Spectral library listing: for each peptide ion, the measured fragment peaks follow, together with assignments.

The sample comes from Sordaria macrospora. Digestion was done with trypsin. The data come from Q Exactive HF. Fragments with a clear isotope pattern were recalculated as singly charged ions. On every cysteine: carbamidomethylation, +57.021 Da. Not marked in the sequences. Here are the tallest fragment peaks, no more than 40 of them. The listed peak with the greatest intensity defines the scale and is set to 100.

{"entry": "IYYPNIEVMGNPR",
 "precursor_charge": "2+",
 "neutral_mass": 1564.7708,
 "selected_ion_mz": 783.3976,
 "masses": [110.072, 120.081, 129.103, 130.087, 136.076, 143.118, 147.113, 197.130, 207.113, 212.104, 215.140, 217.100, 235.109, 243.134, 249.160, 254.147, 266.151, 270.108, 272.170, 277.156, 294.146, 312.156, 314.172, 325.188, 346.140, 364.152, 413.207, 441.198, 443.238, 512.234, 574.279, 581.258, 599.268, 673.352, 717.396, 802.393, 875.463, 988.542, 1089.591, 1126.569],
 "heights": [21, 43, 12, 11, 81, 11, 15, 13, 11, 33, 15, 28, 13, 38, 73, 17, 22, 11, 17, 50, 24, 33, 23, 11, 41, 24, 21, 100, 16, 27, 16, 59, 16, 19, 97, 28, 28, 13, 16, 59],
 "assignment": ["", "", "", "", "imm Y", "", "", "", "", "", "", "", "", "", "a2", "", "", "", "y2", "b2", "", "", "", "PNI internal", "", "", "", "", "y4", "", "y5", "", "", "y6", "", "y7", "", "", "", "y10"]}
Est. probability: 90%

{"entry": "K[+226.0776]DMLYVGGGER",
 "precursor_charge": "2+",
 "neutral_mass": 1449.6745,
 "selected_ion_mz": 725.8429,
 "masses": [102.056, 110.072, 120.081, 129.103, 140.070, 171.346, 175.119, 189.404, 203.103, 213.142, 224.457, 227.084, 231.097, 276.134, 305.079, 310.159, 360.139, 375.235, 418.211, 431.182, 446.271, 452.197, 470.206, 475.226, 545.341, 574.293, 593.056, 601.246, 616.383, 714.328, 737.359, 744.436, 850.436, 872.486, 981.475, 1019.569, 1096.490],
 "heights": [7, 9, 30, 5, 9, 5, 28, 5, 32, 5, 5, 10, 47, 6, 5, 100, 9, 8, 5, 8, 10, 16, 25, 58, 8, 31, 4, 19, 8, 6, 26, 18, 10, 11, 11, 9, 7],
 "assignment": ["imm E", "", "", "", "", "", "y1", "", "", "", "", "", "", "", "", "", "", "", "y4", "", "", "b2-H2O", "b2", "y5", "", "y6", "", "b3", "", "b4", "y7", "", "y8", "", "y9", "", "y10"]}
Est. probability: 90%

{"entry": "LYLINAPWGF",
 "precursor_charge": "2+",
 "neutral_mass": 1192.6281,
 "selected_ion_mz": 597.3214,
 "masses": [86.097, 120.081, 126.257, 130.066, 130.770, 136.076, 159.091, 166.087, 177.102, 191.227, 206.784, 223.107, 248.953, 249.159, 256.143, 277.154, 284.138, 390.239, 506.239, 506.328, 558.301, 666.494, 1150.825],
 "heights": [70, 100, 9, 30, 7, 40, 16, 60, 28, 8, 7, 37, 8, 43, 10, 49, 40, 15, 10, 7, 7, 10, 8],
 "assignment": ["imm L/I", "imm F", "", "", "", "imm Y", "imm W", "y1", "", "", "", "y2", "", "a2", "PW-CO internal", "b2", "PW internal", "b3", "y4", "", "", "", ""]}
Est. probability: 99%